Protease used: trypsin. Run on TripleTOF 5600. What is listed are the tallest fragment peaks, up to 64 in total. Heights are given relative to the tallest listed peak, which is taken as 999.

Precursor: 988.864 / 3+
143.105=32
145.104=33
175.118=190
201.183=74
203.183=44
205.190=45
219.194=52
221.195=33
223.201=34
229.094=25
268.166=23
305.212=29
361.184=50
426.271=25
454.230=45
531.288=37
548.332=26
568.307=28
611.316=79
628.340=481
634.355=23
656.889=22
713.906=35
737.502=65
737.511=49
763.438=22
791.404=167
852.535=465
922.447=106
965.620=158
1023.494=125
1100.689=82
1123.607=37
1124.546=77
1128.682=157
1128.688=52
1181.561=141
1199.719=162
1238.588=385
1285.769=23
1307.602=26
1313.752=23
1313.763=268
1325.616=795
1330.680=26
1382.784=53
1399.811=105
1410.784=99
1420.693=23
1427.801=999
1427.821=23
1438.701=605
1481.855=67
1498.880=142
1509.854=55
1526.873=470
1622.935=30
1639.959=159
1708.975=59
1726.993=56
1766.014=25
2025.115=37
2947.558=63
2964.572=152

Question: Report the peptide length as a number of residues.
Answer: 22 amino acid residues.

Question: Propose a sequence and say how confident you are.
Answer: [iTRAQ8plex]-K[iTRAQ8plex]DLYANNVLSGGTTMYPGIADR, 99%

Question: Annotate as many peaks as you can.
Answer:
mz,ion
1427.801,b_7
1325.616,y_13
1438.701,y_14
628.340,y_6
1526.873,b_8
852.535,b_2
1238.588,y_12
1313.763,b_6
175.118,y_1
791.404,y_7
1199.719,b_5
1639.959,b_9
965.620,b_3
2964.572,parent
1498.880,a_8
1181.561,y_11
1023.494,y_9
922.447,y_8
1399.811,a_7
1410.784,b_7-NH3
1100.689,a_4
611.316,y_6-NH3
1124.546,y_10
1708.975,b_10-H2O
1726.993,b_10
1509.854,b_8-NH3
1128.688,b_4
361.184,y_3
737.511,b_1
454.230,int PGIAD
531.288,y_5
2025.115,b_14-H2O
1622.935,b_9-NH3
305.212,cleaved tag
1307.602,y_13-H2O
1766.014,b_11-H2O
229.094,int NN
1285.769,a_6
268.166,int PGI
1420.693,y_14-H2O

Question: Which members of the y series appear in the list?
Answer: y1, y3, y5, y6, y7, y8, y9, y10, y11, y12, y13 and y14.

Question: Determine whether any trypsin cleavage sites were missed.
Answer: The enzyme failed to cut after K1, giving a count of 1.